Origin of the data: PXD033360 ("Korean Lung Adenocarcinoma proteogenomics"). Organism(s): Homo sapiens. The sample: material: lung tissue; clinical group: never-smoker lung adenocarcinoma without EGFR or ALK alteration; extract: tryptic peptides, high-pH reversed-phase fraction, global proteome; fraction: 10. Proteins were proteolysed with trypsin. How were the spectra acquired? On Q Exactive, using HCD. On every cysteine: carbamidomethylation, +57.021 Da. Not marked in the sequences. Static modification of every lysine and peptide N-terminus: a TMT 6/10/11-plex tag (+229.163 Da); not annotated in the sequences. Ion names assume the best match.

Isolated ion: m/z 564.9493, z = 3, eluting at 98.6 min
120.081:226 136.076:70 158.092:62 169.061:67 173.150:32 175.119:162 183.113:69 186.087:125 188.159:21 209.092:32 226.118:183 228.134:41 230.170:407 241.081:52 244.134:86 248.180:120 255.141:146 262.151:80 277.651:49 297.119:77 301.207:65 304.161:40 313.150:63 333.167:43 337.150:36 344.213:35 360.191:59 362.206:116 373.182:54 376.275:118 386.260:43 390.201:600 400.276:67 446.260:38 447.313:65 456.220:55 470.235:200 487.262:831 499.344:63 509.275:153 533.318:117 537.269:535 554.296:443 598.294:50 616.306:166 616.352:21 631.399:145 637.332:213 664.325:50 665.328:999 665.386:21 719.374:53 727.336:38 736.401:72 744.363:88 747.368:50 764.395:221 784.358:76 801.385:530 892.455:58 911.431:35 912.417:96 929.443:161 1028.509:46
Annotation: 120.08: imm F; 158.09: y1-NH3; 175.12: y1; 186.09: QG internal; 226.12: PQ internal; 228.13: QV internal; 230.17: cleaved tag; 244.13: y4++; 262.15: y2; 313.15: PQS internal; 362.21: a1; 373.18: y3-NH3; 390.20: b1; 456.22: y8-H2O++; 470.24: y4-NH3; 487.26: y4; 509.28: a2; 537.27: b2; 598.29: y5-H2O; 616.31: y5; 637.33: a3; 665.33: b3; 727.34: y6-NH3; 736.40: a4; 744.36: y6; 747.37: b4-NH3; 764.40: b4; 784.36: y7-NH3; 801.39: y7; 892.46: b5; 911.43: y8-H2O; 912.42: y8-NH3; 929.44: y8; 1028.51: y9
Rank 1: CFQVQGQEPQSR
Confidence: almost certain
Modifications: only the fixed ones | Molecular formula: C68[13C]4H114N21[15N]O23S | Share of listed intensity explained: 75% | Bond coverage: 10 of 11 | Species: Homo sapiens | Precursor neutral mass: 1691.826 Da | Order not fixed by the main ion series: P9-Q10